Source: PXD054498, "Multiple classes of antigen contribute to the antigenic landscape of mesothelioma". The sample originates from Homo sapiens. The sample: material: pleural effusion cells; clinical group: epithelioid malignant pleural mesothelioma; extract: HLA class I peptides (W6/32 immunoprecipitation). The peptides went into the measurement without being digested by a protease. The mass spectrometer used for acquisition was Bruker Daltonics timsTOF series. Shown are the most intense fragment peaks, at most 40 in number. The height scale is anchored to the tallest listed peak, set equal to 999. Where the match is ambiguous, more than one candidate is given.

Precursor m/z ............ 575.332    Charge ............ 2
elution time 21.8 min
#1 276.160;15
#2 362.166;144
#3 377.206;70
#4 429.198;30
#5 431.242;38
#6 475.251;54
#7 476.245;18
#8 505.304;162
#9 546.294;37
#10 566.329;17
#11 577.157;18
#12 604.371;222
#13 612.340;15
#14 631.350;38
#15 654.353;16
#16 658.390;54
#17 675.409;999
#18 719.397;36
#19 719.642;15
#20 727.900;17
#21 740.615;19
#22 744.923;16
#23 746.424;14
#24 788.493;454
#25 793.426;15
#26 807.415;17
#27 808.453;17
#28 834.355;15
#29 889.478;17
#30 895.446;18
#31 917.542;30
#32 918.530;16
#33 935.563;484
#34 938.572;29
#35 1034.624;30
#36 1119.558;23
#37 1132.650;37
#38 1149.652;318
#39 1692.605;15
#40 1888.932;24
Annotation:
| m/z | ion |
|---|---|
| 276.160 | y2 |
| 362.166 | b3 |
| 377.206 | y3 |
| 475.251 | b4 |
| 505.304 | y4 |
| 546.294 | b5 |
| 566.329 | prec-H2O++ |
| 604.371 | y5 |
| 658.390 | y6-NH3 |
| 675.409 | y6 |
| 788.493 | y7 |
| 917.542 | y8-H2O |
| 918.530 | y8-NH3 |
| 935.563 | y8 |
| 1034.624 | y9 |
| 1149.652 | prec |
Rank 1: DVFIAVKTTR [99%]
Modified residues: none
Monoisotopic mass: 1148.6554 Da
Bond coverage: 8 of 9
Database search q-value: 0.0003
Observed mass: 1148.649 Da
Order not shown by the fragments: T9-R10